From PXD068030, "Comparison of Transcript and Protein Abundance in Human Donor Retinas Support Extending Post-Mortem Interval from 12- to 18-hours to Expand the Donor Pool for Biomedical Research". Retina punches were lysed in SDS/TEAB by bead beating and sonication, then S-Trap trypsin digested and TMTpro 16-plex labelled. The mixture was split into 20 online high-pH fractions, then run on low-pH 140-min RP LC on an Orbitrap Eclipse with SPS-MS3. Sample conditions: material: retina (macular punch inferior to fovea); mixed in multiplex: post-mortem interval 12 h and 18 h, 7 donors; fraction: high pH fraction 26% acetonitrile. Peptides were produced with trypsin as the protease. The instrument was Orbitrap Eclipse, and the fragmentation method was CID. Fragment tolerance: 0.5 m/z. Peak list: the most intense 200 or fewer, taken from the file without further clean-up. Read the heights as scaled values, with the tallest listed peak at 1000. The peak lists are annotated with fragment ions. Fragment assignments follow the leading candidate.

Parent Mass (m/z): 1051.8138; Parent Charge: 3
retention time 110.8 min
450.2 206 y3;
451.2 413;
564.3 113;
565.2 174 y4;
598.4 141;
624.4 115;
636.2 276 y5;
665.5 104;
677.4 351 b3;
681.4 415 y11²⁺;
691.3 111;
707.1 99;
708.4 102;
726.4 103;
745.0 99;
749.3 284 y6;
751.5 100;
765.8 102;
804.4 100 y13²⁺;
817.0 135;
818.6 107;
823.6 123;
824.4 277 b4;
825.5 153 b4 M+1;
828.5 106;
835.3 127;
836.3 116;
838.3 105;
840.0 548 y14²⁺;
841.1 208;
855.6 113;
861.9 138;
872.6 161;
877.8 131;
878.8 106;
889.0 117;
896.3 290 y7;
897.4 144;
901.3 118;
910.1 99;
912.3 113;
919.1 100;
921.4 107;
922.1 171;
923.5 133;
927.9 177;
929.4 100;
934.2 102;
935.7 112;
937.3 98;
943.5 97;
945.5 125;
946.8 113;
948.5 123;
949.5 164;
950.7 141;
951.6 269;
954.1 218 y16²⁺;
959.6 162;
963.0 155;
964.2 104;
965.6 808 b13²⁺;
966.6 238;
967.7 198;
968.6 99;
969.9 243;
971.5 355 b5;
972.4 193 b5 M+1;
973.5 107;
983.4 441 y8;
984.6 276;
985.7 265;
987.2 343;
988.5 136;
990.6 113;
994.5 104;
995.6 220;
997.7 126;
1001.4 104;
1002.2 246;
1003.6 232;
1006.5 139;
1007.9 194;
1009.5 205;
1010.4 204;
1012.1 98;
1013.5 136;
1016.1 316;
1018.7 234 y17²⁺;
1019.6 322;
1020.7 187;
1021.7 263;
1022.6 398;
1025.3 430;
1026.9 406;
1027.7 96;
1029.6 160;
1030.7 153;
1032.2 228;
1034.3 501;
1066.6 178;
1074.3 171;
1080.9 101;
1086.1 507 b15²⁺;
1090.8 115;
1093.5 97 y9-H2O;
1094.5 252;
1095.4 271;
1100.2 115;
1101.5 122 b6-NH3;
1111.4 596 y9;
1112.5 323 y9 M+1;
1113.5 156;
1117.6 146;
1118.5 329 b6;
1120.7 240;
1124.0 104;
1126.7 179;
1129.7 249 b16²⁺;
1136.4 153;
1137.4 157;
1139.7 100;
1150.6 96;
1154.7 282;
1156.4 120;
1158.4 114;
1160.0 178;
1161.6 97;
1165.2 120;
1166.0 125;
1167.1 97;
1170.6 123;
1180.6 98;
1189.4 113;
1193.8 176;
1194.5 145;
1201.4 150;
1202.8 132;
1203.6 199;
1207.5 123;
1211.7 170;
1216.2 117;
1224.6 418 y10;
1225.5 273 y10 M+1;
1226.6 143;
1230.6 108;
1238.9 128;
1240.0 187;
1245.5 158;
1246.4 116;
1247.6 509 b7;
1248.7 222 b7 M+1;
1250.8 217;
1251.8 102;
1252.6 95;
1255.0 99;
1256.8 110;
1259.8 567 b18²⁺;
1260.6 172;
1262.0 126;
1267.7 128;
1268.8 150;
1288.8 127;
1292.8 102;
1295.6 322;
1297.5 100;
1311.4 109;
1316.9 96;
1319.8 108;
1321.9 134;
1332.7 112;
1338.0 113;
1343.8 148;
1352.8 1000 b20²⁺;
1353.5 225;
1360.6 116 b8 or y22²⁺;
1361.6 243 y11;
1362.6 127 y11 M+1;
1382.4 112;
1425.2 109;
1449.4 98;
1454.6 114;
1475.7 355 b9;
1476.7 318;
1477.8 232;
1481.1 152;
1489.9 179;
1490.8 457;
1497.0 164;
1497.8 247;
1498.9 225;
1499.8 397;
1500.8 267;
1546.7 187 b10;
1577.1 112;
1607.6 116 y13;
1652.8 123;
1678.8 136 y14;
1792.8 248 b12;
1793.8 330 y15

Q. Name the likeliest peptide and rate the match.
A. (+304.21)-EQDFFFELDAMDHLQSFIADC(+57.02)DR, 0.99

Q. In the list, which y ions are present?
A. y3, y4, y5, y6, y7, y8, y9, y10, y11, y13, y14, y15, y16 and y17.